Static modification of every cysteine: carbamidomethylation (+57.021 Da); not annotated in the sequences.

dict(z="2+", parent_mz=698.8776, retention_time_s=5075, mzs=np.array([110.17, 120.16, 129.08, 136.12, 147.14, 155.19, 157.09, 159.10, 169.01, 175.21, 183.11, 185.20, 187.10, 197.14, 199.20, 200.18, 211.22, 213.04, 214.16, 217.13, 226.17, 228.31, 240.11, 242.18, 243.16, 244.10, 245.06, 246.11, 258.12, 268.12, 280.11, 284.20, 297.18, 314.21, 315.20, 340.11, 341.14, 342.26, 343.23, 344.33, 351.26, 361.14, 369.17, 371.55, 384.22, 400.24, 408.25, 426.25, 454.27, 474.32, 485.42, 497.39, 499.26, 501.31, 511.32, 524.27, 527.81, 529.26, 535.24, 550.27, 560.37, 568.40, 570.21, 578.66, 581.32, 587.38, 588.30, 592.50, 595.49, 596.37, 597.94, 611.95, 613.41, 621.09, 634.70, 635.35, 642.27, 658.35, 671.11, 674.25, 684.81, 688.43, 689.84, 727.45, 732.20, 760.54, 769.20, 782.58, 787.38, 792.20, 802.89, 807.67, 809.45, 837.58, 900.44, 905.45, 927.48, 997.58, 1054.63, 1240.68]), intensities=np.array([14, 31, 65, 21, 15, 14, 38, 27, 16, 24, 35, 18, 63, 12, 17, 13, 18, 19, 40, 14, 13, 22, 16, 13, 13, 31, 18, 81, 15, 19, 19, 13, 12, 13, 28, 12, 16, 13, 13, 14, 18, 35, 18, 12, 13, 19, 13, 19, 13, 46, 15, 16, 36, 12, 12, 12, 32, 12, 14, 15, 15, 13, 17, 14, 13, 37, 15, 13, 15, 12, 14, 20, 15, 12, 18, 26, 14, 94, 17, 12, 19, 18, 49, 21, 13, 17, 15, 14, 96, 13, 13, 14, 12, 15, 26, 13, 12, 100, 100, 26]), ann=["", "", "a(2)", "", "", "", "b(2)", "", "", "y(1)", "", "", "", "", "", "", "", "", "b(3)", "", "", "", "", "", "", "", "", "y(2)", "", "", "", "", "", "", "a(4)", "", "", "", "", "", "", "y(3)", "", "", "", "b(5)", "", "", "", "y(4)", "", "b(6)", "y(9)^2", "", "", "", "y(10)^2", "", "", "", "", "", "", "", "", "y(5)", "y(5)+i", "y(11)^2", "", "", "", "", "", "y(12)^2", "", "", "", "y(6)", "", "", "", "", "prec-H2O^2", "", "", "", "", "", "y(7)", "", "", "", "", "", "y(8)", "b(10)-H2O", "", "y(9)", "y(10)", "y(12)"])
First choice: GVGEGPIEAIIDAR
Confidence: 0.99
Elemental formula: C60H101N17O21
Calculated mass: 1395.7358 Da
Precursor error: +3.5 ppm
Measured neutral mass: 1395.741 Da
Stretches of unproven order: G1-V2

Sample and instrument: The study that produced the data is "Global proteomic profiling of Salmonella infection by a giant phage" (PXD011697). Source organism: Salmonella phage SPN3US. Sample details: material: cells; medium: M9CA medium with glucose. Peptides were generated by digestion with trypsin. The data come from Orbitrap Fusion Lumos. The fragment scans are low resolution (about ±0.5 m/z).